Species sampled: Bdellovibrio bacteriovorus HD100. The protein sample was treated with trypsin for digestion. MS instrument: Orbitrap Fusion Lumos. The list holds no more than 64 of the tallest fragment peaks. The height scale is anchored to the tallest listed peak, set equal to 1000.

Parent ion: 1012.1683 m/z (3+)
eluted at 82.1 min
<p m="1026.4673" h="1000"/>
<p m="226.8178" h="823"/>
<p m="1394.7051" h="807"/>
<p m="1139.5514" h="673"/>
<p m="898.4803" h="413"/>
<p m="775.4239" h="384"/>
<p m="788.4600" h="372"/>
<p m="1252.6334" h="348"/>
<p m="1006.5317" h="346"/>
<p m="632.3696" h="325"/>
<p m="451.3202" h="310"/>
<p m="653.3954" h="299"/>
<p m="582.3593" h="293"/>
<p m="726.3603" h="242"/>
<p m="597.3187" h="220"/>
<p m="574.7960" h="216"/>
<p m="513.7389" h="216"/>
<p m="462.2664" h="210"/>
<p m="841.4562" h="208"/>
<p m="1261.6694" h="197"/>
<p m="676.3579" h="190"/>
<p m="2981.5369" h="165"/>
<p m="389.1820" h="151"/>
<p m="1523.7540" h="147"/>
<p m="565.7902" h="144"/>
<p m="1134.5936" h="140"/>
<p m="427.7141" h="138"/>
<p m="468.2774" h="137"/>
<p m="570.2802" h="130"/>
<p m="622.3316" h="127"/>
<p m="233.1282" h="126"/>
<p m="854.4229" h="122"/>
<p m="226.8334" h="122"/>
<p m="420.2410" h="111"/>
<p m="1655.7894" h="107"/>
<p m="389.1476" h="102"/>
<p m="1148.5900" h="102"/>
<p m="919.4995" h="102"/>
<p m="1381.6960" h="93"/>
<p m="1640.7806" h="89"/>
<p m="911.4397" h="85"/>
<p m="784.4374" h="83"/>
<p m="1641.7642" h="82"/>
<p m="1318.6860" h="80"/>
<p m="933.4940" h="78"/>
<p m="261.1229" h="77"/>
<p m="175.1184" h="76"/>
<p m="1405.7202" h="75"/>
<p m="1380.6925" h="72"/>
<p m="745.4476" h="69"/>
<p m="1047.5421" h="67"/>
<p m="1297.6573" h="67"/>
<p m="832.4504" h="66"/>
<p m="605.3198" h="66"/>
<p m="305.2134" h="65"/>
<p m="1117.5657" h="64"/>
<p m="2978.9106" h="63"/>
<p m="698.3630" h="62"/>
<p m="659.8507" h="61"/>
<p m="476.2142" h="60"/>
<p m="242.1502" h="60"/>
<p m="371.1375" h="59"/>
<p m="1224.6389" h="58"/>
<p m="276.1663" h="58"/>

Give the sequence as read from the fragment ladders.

The precursor at m/z 1012.1683, charge 3+, has a neutral mass of 3033.483 Da.

y-ion series, C-terminus onward, starting at 19.018 (water plus a proton):
y1 175.1184: +156.1006 = R
y2 276.1663: +101.0479 = T
y4 462.2664: +186.1001 = a gap, perhaps S + V
y6 632.3696: +170.1032 = a gap, perhaps A + V, or G + L/I
y? 788.4600: +156.0904 = a gap, perhaps R, or G + V
y? 919.4995: +131.0395 = M
y? 1006.5317: +87.0322 = S
y? 1134.5936: +128.0619 = Q
y? 1297.6573: +163.0637 = Y
y? 1394.7051: +97.0478 = P
y? 1523.7540: +129.0489 = E
Going from the last y ion to the whole peptide (MH+): 1510.74 = a stretch of undetermined residues

b fragments, read from the N-terminus, starting with one proton (1.007):
b1 468.2774: +467.2701 = Y with the terminal +304.21
b2 597.3187: +129.0413 = E
b3 726.3603: +129.0416 = E
b4 854.4229: +128.0626 = Q
b5 911.4397: +57.0168 = G
b6 1026.4673: +115.0276 = D
b7 1139.5514: +113.0841 = L/I
b8 1252.6334: +113.0820 = L/I
b9 1380.6925: +128.0591 = Q
b11 1640.7806: +260.0881 = a gap, perhaps E + M

From b 1380.6925, y 1523.7540 and the neutral mass: 131.05 = M

These steps get as far as [TMTpro]-YEEQGDLLQMEPYQSM[gap 156.0904][gap 170.1032][gap 186.1001]TR, leaving the gaps open. Read L as L or I.

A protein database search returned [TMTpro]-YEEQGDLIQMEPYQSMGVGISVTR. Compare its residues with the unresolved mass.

GV weighs 156.090, for the gap of 156.0904.
GI weighs 170.106, for the gap of 170.1032.
SV weighs 186.100, for the gap of 186.1001.
Calculated mass 3033.475 Da; observed 3033.483 Da.

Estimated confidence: near certain
Peak labels: b6 (1026.4673) | y13 (1394.7051) | b7 (1139.5514) | y8 (788.4600) | b8 (1252.6334) | y10 (1006.5317) | y6 (632.3696) | b3 (726.3603) | b2 (597.3187) | y4 (462.2664) | internal PYQ (389.1820) | y14 (1523.7540) | y11 (1134.5936) | b1 (468.2774) | internal PY-28 (233.1282) | b4 (854.4229) | internal QME (389.1476) | y9 (919.4995) | b9 isotope (1381.6960) | b11 (1640.7806) | b5 (911.4397) | internal PY (261.1229) | y1 (175.1184) | b9 (1380.6925) | y12 (1297.6573) | cleaved tag (305.2134) | y11-17 (1117.5657) | a3 (698.3630) | internal PYQS (476.2142) | internal IQ (242.1502) | internal QME-18 (371.1375) | a8 (1224.6389) | y2 (276.1663)